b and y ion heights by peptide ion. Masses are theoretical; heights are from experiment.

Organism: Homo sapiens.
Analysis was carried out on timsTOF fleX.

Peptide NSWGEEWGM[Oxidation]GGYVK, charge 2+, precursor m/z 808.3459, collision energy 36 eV
- 889.348=492 (b7)
- 913.424=224 (y8)
- 946.369=328 (b8)
- 1042.466=1000 (y9)
- 1093.404=299 (b9)
- 1171.509=627 (y10)
- 1228.530=388 (y11)

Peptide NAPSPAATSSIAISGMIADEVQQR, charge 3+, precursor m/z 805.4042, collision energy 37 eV
- 423.209=303 (y7^2)
- 538.262=394 (b6)
- 709.359=727 (y13^2)
- 710.347=636 (b8)
- 774.374=535 (y6)
- 797.379=354 (b9)
- 809.417=252 (y15^2)
- 845.411=545 (y7)
- 884.411=111 (b10)
- 903.457=596 (y17^2)
- 958.495=1000 (y8)
- 974.494=232 (y19^2)
- 997.495=798 (b11)
- 1023.020=283 (y20^2)
- 1068.532=455 (b12)
- 1089.536=222 (y9)
- 1115.063=434 (y22^2)
- 1146.557=515 (y10)
- 1181.616=101 (b13)
- 1233.589=535 (y11)

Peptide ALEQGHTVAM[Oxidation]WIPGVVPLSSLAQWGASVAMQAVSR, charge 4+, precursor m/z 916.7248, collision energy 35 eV
- 677.335=299 (b12^2)
- 737.358=130 (b7)
- 948.493=896 (y9)
- 980.009=857 (y19^2)
- 1019.530=312 (y10)
- 1029.544=636 (y20^2)
- 1054.499=143 (b10)
- 1076.552=766 (y11)
- 1102.083=143 (b21^2)
- 1107.589=416 (y22^2)
- 1137.601=455 (b22^2)
- 1156.115=1000 (y23^2)
- 1262.631=364 (y12)

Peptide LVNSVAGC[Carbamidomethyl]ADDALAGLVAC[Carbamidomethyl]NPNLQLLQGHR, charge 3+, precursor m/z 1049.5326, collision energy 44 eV
- 851.485=370 (y7)
- 930.997=204 (y17^2)
- 987.456=204 (b10)
- 987.539=1000 (y18^2)
- 1175.664=981 (y10)